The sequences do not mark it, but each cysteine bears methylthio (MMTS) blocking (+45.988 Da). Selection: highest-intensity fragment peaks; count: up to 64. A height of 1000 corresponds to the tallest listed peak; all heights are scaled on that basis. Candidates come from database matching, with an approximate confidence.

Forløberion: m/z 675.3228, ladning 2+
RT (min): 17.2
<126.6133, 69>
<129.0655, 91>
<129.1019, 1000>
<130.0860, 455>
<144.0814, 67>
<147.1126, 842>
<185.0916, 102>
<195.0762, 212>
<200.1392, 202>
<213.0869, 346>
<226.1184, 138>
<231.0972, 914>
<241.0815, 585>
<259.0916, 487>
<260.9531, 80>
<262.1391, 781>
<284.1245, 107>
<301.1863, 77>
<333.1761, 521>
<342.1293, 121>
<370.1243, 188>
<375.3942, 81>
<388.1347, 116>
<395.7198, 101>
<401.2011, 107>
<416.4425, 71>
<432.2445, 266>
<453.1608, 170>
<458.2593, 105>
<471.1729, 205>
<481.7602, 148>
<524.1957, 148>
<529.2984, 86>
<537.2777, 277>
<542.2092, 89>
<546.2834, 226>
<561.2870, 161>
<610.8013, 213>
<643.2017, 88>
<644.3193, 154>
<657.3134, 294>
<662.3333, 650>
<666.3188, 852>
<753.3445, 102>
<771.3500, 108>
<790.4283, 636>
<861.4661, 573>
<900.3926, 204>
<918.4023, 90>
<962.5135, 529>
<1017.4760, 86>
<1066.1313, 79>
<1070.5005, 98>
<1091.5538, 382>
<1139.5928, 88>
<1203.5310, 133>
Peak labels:
| m/z | ion |
|---|---|
| 147.1126 | y1 +K |
| 262.1391 | y2 +D |
| 333.1761 | y3 +A |
| 432.2445 | y4 +V |
| 561.2870 | y5 +E |
| 662.3333 | y6 +T |
| 790.4283 | y7 +K |
| 395.7198 | y7^2+ |
| 861.4661 | y8 +A |
| 962.5135 | y9 +T |
| 481.7602 | y9^2+ |
| 1091.5538 | y10 +E |
| 546.2834 | y10^2+ |
| 610.8013 | y11^2+ +E |
| 259.0916 | b2 +EE |
| 388.1347 | b3 +E |
| 918.4023 | b8 |
| 1017.4760 | b9 +V |
| 1203.5310 | b11 +AD |
| 129.1019 | y1-H2O |
| 130.0860 | y1-NH3 |
| 644.3193 | y6-H2O |
| 537.2777 | y10-H2O^2+ |
| 241.0815 | b2-H2O |
| 370.1243 | b3-H2O |
| 471.1729 | b4-H2O |
| 542.2092 | b5-H2O |
| 771.3500 | b7-H2O |
| 900.3926 | b8-H2O |
| 1070.5005 | b10-H2O |
| 231.0972 | a2 |
| 666.3188 | precursor-H2O^2+ |
| 200.1392 | int. AK |
| 301.1863 | int. TAK |
| 401.2011 | int. TEVA |
| 458.2593 | int. KTEV |
Peptide: EEETAKTEVADK, 0.99
Modified residues: none | Formula: C55H92N14O25 | Precursor mass error: -3.5 ppm | Neutral mass: 1348.631 Da

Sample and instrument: The biological material was derived from Marchantia polymorpha. Enzymatic digestion was performed using trypsin. The instrument was Orbitrap Exploris 480, and the fragmentation method was HCD.